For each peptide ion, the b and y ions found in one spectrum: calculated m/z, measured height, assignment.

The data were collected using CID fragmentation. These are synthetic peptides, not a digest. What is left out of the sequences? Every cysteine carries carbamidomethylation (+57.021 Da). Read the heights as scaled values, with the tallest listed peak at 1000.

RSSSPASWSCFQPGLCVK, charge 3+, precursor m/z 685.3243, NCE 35
244.14;10 b2+,
246.18;20 y2+,
258.13;10 b5++,
337.19;140 y6++,
401.22;20 y7++,
406.21;190 y3+,
418.20;40 b4+,
430.21;30 b8++,
473.72;60 b9++,
474.75;50 y8++,
515.26;10 b5+,
519.30;40 y4+,
553.74;60 b10++,
554.77;70 y9++,
576.32;50 y5+,
586.29;70 b6+,
598.28;90 y10++,
627.27;160 b11++,
673.33;1000 b7+,
691.32;40 y11++,
734.84;30 y12++,
739.83;20 b13++,
768.34;70 b14++,
770.36;30 y13++,
801.43;110 y7+,
818.88;20 y14++,
824.88;450 b15++,
859.41;100 b8+,
862.40;20 y15++,
904.90;150 b16++,
905.92;70 y16++,
946.44;80 b9+,
948.50;80 y8+,
949.43;40 y17++,
954.43;270 b17++,
1106.47;40 b10+,
1108.53;60 y9+,
1195.56;30 y10+,
1253.54;20 b11+,
1381.64;50 y11+

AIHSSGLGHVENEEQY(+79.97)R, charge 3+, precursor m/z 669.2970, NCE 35
248.63;17 b5++,
273.61;34 y3++,
277.14;51 b6++,
322.19;153 b3+,
338.13;34 y4++,
362.19;85 b8++,
409.22;85 b4+,
418.15;51 y2+,
430.72;153 b9++,
459.67;51 y6++,
480.26;136 b10++,
496.25;68 b5+,
524.19;34 y7++,
544.78;186 b11++,
546.21;85 y3+,
553.27;102 b6+,
573.73;68 y8++,
601.80;950 b12++,
642.26;390 y9++,
675.25;34 y4+,
723.38;85 b8+,
727.31;34 y11++,
730.84;136 b14++,
755.82;169 y12++,
794.87;68 b15++,
799.34;373 y13++,
804.29;119 y5+,
842.85;1000 y14++,
860.44;153 b9+,
911.38;186 y15++,
916.39;34 b16++,
918.34;254 y6+,
959.51;34 b10+,
967.92;51 y16++,
1047.38;102 y7+,
1088.55;17 b11+,
1146.45;85 y8+

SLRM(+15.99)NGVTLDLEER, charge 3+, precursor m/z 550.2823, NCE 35
175.12;40 y1+,
201.12;20 b2+,
217.11;30 y3++,
304.16;200 y2+,
331.16;30 y5++,
338.17;60 b6++,
357.22;30 b3+,
387.70;590 y6++,
433.20;250 y3+,
438.23;720 y7++,
487.76;50 y8++,
494.77;440 b9++,
504.26;40 b4+,
516.27;40 y9++,
546.29;50 y4+,
573.29;30 y10++,
608.82;120 b11++,
618.30;40 b5+,
646.81;40 y11++,
661.32;880 y5+,
673.34;140 b12++,
675.32;100 b6+,
724.86;70 y12++,
737.86;90 b13++,
774.39;820 b7+,
781.40;10 y13++,
875.44;1000 b8+,
974.52;20 y8+

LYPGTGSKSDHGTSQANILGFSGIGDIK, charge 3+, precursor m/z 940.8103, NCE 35
432.25;34 y4+,
602.35;69 y6+,
689.38;138 y7+,
758.85;69 b15++,
760.41;69 y15++,
794.37;103 b16++,
810.93;69 y16++,
836.45;138 y8+,
839.44;34 y17++,
851.40;207 b17++,
891.46;103 b9+,
893.47;517 y9+,
907.97;483 y18++,
964.48;138 b19++,
965.49;69 y19++,
992.99;69 b20++,
1006.48;517 b10+,
1009.00;103 y20++,
1066.52;103 b21++,
1110.04;138 b22++,
1116.57;69 y22++,
1119.64;103 y11+,
1138.55;103 b23++,
1143.54;310 b11+,
1145.08;138 y23++,
1195.09;69 b24++,
1195.60;207 y24++,
1200.56;34 b12+,
1223.60;103 b25++,
1233.68;103 y12+,
1272.64;1000 y26++,
1281.12;345 b26++,
1304.72;103 y13+,
1337.66;69 b27++

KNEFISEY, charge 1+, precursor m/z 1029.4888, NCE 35
311.12;10 y2+,
372.19;100 b3+,
398.16;30 y3+,
511.24;20 y4+,
519.26;100 b4+,
632.34;760 b5+,
658.31;60 y5+,
719.37;250 b6+,
787.35;30 y6+,
848.41;1000 b7+,
901.39;50 y7+

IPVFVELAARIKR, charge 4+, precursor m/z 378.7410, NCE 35
175.12;20 y1+,
238.83;10 y6+++,
276.52;80 y7+++,
319.54;20 y8+++,
322.22;60 y5++,
352.56;10 y9+++,
357.74;230 y6++,
401.58;10 y10+++,
414.28;290 y7++,
457.28;80 b4+,
466.96;1000 y12+++,
478.80;210 y8++,
528.34;30 y9++,
556.35;90 b5+,
601.87;40 y10++,
685.39;60 b6+

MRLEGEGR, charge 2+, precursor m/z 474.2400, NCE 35
175.12;80 y1+,
232.14;780 y2+,
288.15;130 b2+,
330.67;30 y6++,
361.18;20 y3+,
387.18;10 b7++,
401.23;60 b3+,
408.72;40 y7++,
418.20;320 y4+,
530.28;290 b4+,
547.25;110 y5+,
587.30;60 b5+,
660.33;420 y6+,
716.34;1000 b6+,
773.36;120 b7+

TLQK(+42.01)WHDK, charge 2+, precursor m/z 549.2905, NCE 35
215.14;170 b2+,
262.14;210 y2+,
343.20;90 b3+,
399.20;270 y3+,
442.22;720 y6++,
476.24;50 b7++,
498.77;370 y7++,
513.30;250 b4+,
585.28;530 y4+,
699.38;120 b5+,
755.38;760 y5+,
836.44;330 b6+,
883.44;1000 y6+,
951.47;270 b7+,
996.53;10 y7+

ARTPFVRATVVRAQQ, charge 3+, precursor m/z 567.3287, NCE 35
228.15;60 b2+,
301.17;20 y5++,
329.19;30 b3+,
401.23;40 y7++,
414.75;200 b7++,
436.75;30 y8++,
450.26;30 b8++,
500.79;60 b9++,
502.27;50 y4+,
514.80;40 y9++,
550.32;290 b10++,
573.31;60 b5+,
599.86;130 b11++,
601.34;130 y5+,
637.87;40 y11++,
672.38;90 b6+,
677.91;10 b12++,
686.40;530 y12++,
700.41;110 y6+,
713.43;60 b13++,
736.92;1000 y13++,
777.45;170 b14++,
801.46;90 y7+,
872.49;170 y8+

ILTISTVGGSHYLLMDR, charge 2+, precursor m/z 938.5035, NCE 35
328.22;30 b3+,
421.19;70 y3+,
441.31;20 b4+,
534.27;100 y4+,
615.33;20 b12++,
624.31;20 y11++,
629.39;10 b6+,
647.35;100 y5+,
674.84;50 y12++,
718.35;70 y13++,
728.46;10 b7+,
774.90;130 y14++,
785.48;20 b8+,
810.42;120 y6+,
825.42;190 y15++,
842.50;10 b9+,
851.45;20 b16++,
929.53;340 b10+,
947.48;130 y7+,
1034.51;110 y8+,
1066.59;50 b11+,
1091.53;310 y9+,
1148.55;1000 y10+,
1229.65;70 b12+,
1247.62;240 y11+,
1342.74;110 b13+,
1348.67;170 y12+,
1435.70;260 y13+,
1455.82;80 b14+,
1548.78;30 y14+,
1586.86;40 b15+,
1649.83;30 y15+,
1701.89;80 b16+

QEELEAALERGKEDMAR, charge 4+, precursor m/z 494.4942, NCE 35
175.12;10 y1+,
246.16;30 y2+,
321.50;70 y8+++,
377.20;140 y3+,
402.21;170 y10+++,
425.89;260 y11+++,
449.57;1000 y12+++,
481.75;160 y8++,
492.22;10 y4+,
530.28;400 y14+++,
546.27;200 y9++,
573.29;250 y15+++,
585.29;10 b10++,
602.81;240 y10++,
613.80;30 b11++,
616.30;20 y16+++,
621.27;30 y5+,
629.28;30 b5+,
638.33;270 y11++,
673.85;210 y12++,
738.37;20 y13++,
742.37;10 b13++

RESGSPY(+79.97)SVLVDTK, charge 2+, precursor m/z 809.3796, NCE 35
248.16;350 y2+,
286.15;170 b2+,
363.19;340 y3+,
373.18;80 b3+,
429.16;40 b7++,
430.20;80 b4+,
462.26;230 y4+,
472.68;30 b8++,
517.24;420 b5+,
522.21;20 b9++,
575.34;190 y5+,
578.76;90 b10++,
614.29;20 b6+,
628.29;40 b11++,
666.81;20 y12++,
674.41;50 y6+,
685.80;20 b12++,
731.33;10 y13++,
736.33;90 b13++,
761.44;190 y7+,
857.32;50 b7+,
944.35;40 b8+,
1004.47;20 y8+,
1043.42;250 b9+,
1101.52;460 y9+,
1156.50;440 b10+,
1188.55;90 y10+,
1245.58;90 y11+,
1255.57;630 b11+,
1332.61;140 y12+,
1370.60;1000 b12+,
1471.65;80 b13+